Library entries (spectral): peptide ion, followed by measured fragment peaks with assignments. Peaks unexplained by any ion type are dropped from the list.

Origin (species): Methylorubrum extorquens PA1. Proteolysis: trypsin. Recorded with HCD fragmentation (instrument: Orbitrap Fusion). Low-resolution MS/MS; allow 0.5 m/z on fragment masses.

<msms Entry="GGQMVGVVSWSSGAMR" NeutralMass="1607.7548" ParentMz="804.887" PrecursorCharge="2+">
<moz>157.1 243.0 374.0 445.3 456.2 473.3 503.4 608.4 612.2 794.4 881.5 882.5 980.5 981.6 1079.5 1136.7 1137.7 1235.7</moz>
<rel_int>83 361 455 94 123 178 84 307 84 233 751 198 680 211 141 999 268 186</rel_int>
<annotation>"y1-H2O" "b3" "b4" "a5" "b5-NH3" "b5" "y5-H2O" "y6" "b7-NH3" "y7" "y8" "y8 13C" "y9" "y9 13C" "y10" "y11" "y11 13C" "y12"</annotation>
</msms>
Chance of being right: 99%

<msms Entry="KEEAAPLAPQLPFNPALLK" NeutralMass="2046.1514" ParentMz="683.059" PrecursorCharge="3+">
<moz>120.3 129.2 147.3 450.5 507.1 518.3 529.3 541.4 575.2 619.7 654.7 655.5 739.4 740.4 810.6 811.5 899.6 900.6 1012.7 1035.6 1036.6</moz>
<rel_int>81 106 113 516 103 102 237 140 104 249 94 184 185 100 627 317 999 645 117 157 106</rel_int>
<annotation>"immonium F" "y1-H2O" "y1" "y8^2" "y9^2" "b10^2" "b5" "y5" "b11^2" "y11^2" "y12^2" "y6" "b7" "b7 13C" "b8" "b8 13C" "y8" "y8 13C" "y9" "b10" "b10 13C"</annotation>
</msms>
Chance of being right: 99%

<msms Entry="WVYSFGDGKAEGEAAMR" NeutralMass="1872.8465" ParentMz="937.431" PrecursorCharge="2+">
<moz>136.2 175.1 258.2 286.1 448.3 518.3 665.3 669.9 713.5 763.6 795.0 834.5 844.5 850.3 894.5 928.7 1019.5 1020.7 1134.7 1191.6 1192.6 1338.7 1425.7 1588.8</moz>
<rel_int>74 90 301 311 130 119 89 134 176 96 999 440 135 75 586 387 294 92 127 419 101 140 133 139</rel_int>
<annotation>"immonium Y" "y1" "a2" "b2" "y4" "b4-H2O" "b5-H2O" "y13^2" "y14^2" "y7" "y15^2" "y8" "y16^2" "b16^2" "b8-H2O" "parent-H2O^2" "y10" "y10 13C" "y11" "y12" "y12 13C" "y13" "y14" "y15"</annotation>
</msms>
Chance of being right: 99%